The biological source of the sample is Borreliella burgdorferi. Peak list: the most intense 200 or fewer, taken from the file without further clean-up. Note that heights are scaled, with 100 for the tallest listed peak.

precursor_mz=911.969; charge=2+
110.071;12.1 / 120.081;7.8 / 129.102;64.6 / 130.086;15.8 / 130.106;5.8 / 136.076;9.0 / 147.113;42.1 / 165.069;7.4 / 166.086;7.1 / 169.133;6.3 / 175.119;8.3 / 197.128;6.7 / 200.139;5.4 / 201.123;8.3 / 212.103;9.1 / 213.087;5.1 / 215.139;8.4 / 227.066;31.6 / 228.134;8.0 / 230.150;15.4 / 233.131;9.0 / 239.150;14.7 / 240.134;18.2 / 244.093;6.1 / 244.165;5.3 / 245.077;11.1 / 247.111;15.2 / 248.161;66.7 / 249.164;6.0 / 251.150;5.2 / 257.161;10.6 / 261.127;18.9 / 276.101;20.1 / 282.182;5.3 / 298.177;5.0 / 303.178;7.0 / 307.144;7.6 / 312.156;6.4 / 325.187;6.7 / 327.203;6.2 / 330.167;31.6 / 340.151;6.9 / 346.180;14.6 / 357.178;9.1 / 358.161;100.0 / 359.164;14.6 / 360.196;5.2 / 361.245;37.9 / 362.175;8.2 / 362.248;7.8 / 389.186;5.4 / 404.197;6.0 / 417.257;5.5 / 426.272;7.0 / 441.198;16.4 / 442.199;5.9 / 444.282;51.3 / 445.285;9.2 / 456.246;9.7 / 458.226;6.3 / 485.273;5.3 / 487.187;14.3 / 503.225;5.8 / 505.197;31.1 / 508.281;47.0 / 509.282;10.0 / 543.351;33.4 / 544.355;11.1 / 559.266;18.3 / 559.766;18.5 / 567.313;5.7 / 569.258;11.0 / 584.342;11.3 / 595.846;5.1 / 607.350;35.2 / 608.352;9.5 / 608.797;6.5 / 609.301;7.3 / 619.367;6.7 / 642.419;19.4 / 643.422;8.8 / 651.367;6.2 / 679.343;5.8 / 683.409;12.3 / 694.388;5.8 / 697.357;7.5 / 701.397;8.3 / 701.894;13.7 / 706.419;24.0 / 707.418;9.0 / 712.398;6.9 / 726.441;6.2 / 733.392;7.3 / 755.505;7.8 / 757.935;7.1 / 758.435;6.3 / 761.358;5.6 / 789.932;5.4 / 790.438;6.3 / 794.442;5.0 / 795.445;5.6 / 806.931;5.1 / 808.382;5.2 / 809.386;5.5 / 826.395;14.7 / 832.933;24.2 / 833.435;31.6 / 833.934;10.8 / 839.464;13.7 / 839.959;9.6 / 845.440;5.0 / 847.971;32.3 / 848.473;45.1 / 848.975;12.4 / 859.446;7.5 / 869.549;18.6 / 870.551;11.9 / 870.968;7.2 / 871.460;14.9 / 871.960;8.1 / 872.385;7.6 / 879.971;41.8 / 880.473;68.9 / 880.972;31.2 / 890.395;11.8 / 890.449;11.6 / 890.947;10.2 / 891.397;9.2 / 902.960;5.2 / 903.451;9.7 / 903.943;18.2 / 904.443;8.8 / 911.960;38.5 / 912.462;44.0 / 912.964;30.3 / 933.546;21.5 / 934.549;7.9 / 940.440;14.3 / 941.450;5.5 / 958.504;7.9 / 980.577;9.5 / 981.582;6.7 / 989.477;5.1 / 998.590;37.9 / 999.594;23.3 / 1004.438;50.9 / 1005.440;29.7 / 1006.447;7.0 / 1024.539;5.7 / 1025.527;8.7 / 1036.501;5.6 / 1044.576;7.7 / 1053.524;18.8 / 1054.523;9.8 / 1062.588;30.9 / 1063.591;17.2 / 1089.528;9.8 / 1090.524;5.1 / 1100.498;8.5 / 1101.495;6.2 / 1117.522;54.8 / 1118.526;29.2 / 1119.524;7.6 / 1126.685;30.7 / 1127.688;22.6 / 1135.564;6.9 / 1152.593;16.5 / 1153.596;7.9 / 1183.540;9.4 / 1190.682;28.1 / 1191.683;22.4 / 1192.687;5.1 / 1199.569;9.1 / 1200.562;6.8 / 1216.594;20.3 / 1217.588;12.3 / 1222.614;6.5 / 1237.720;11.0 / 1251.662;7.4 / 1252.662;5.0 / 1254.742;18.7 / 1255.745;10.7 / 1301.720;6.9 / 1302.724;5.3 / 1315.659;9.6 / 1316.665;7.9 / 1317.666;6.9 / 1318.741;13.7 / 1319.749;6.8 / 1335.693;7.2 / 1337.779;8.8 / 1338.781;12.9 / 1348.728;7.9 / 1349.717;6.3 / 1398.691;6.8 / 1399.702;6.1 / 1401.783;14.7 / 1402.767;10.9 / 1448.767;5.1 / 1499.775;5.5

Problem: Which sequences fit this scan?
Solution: (+42.01)-SDLM(+15.99)QKENIVVM(+15.99)LTK
How sure: very high

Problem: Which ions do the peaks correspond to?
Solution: y1-H2O at 129.102, y1-NH3 at 130.086, y1-H2O M+1 at 130.106, y1 at 147.113, int. LT-H2O at 197.128, int. NI-CO at 200.139, int. LT at 215.139, b2-H2O at 227.066, int. NI at 228.134, y2-H2O at 230.150, int. LM(+15.99)-CO at 233.131, int. EN at 244.093, b2 at 245.077, int. VM(+15.99) at 247.111, y2 at 248.161, y2 M+1 at 249.164, int. QK at 257.161, int. LM(+15.99) at 261.127, int. M(+15.99)Q at 276.101, int. NIV at 327.203, a3 at 330.167, b3-H2O at 340.151, int. VVM(+15.99) at 346.180, int. ENI at 357.178, b3 at 358.161, b3 M+1 at 359.164, int. VM(+15.99)L at 360.196, y3 at 361.245, int. M(+15.99)LT at 362.175, y3 M+1 at 362.248, int. LM(+15.99)Q at 389.186, int. M(+15.99)QK at 404.197, int. NIVV at 426.272, b4-CH4SO at 441.198, b4-CH4SO M+1 at 442.199, y4-CH4SO at 444.282, y4-CH4SO M+1 at 445.285, int. ENIV at 456.246, int. KENI at 485.273, b4-H2O at 487.187, b4 at 505.197, y4 at 508.281, y4 M+1 at 509.282, y5-CH4SO at 543.351, y5-CH4SO M+1 at 544.355, b9 2+ at 559.266, b9 2+ M+1 at 559.766, b5-CH4SO at 569.258, y10 2+ at 595.846, y5 at 607.350, y5 M+1 at 608.352, b10 2+ at 608.797, b10 2+ M+1 at 609.301, y6-CH4SO at 642.419, y6-CH4SO M+1 at 643.422, y11-NH3 2+ at 651.367, b6-CH4SO at 697.357, y12-CH4SO 2+ at 701.397, y12-CH4SO 2+ M+1 at 701.894, y6 at 706.419, y6 M+1 at 707.418, y12 2+ at 733.392, y7-CH4SO at 755.505, y13-CH4SO 2+ at 757.935, y13-CH4SO 2+ M+1 at 758.435, b6 at 761.358, y13 2+ at 789.932, y13 2+ M+1 at 790.438, b7-CH4SO at 826.395, y8-CH4SO at 869.549, y8-CH4SO M+1 at 870.551, b7-H2O at 872.385, precursor-CH4SO 2+ at 879.971, precursor-CH4SO 2+ M+1 at 880.473, precursor-CH4SO 2+ M+2 at 880.972, b7 at 890.395, b7 M+1 at 891.397, precursor-H2O 2+ at 902.960, precursor-NH3 2+ at 903.451, precursor-NH3 2+ M+1 at 903.943, precursor-NH3 2+ M+2 at 904.443, precursor 2+ at 911.960, precursor 2+ M+1 at 912.462, precursor 2+ M+2 at 912.964, y8 at 933.546, y8 M+1 at 934.549, b8-CH4SO at 940.440, b8-CH4SO M+1 at 941.450, y9-CH4SO at 998.590, y9-CH4SO M+1 at 999.594, b8 at 1004.438, b8 M+1 at 1005.440, b8 M+2 at 1006.447, y9-H2O at 1044.576, b9-CH4SO at 1053.524, b9-CH4SO M+1 at 1054.523, y9 at 1062.588, y9 M+1 at 1063.591, a9 at 1089.528, a9 M+1 at 1090.524, b9-NH3 at 1100.498, b9-NH3 M+1 at 1101.495, b9 at 1117.522, b9 M+1 at 1118.526, b9 M+2 at 1119.524, y10-CH4SO at 1126.685, y10-CH4SO M+1 at 1127.688, b10-CH4SO at 1152.593, b10-CH4SO M+1 at 1153.596, y10 at 1190.682, y10 M+1 at 1191.683, y10 M+2 at 1192.687, b10-NH3 at 1199.569, b10-NH3 M+1 at 1200.562, b10 at 1216.594, b10 M+1 at 1217.588, b11-CH4SO at 1251.662, b11-CH4SO M+1 at 1252.662, y11-CH4SO at 1254.742, y11-CH4SO M+1 at 1255.745, y11-NH3 at 1301.720, y11-NH3 M+1 at 1302.724, b11 at 1315.659, b11 M+1 at 1316.665, b11 M+2 at 1317.666, y11 at 1318.741, y11 M+1 at 1319.749, b12-CH4SO at 1398.691, b12-CH4SO M+1 at 1399.702, y12-CH4SO at 1401.783, y12-CH4SO M+1 at 1402.767

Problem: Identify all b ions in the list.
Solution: b2, b3, b4, b6, b7, b8, b9, b10 and b11.

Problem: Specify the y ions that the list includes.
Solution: y1, y2, y3, y4, y5, y6, y8, y9, y10, y11, y12 and y13.

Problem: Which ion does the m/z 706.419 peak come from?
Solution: The identity of the m/z 706.419 peak is y6: the last 6 residues (VVMLTK), charge 1+.

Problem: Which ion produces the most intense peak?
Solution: The ion observed at m/z 358.161 is b3. It represents the first 3 residues (SDL), charge 1+.